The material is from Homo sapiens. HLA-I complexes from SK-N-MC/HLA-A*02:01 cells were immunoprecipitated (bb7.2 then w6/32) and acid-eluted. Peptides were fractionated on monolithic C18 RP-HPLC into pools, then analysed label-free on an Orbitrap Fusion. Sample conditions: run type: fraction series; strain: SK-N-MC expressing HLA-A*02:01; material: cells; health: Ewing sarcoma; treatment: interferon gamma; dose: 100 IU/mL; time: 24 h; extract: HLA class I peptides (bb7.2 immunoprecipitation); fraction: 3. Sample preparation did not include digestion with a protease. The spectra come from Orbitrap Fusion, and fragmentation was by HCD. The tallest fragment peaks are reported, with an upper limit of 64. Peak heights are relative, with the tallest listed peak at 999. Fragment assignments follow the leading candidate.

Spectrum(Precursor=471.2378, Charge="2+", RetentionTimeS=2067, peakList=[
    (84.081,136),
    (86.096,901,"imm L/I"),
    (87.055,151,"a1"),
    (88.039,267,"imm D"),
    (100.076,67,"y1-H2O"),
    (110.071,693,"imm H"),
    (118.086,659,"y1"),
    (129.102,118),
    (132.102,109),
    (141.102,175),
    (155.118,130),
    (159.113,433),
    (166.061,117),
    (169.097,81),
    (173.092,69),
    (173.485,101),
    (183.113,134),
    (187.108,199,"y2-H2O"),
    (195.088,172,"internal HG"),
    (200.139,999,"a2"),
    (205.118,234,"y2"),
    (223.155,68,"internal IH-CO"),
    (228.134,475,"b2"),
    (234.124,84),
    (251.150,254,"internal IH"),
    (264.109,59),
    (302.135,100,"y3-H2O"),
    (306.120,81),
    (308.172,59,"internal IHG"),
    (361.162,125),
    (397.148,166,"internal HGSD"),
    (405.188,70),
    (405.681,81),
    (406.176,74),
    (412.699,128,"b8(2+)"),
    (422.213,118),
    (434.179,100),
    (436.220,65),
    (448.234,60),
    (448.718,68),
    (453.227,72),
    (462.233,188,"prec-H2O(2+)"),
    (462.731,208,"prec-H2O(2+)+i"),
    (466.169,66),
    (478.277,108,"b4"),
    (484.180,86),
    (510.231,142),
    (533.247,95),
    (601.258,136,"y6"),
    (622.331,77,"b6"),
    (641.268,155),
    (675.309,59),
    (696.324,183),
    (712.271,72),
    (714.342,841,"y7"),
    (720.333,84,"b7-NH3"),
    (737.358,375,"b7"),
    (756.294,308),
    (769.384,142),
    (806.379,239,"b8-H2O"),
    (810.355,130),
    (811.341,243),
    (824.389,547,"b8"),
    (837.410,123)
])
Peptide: NIIHGSDSV (prob. 0.60) or NLIHGSDSV (prob. 0.40)
Measured neutral mass: 940.461 Da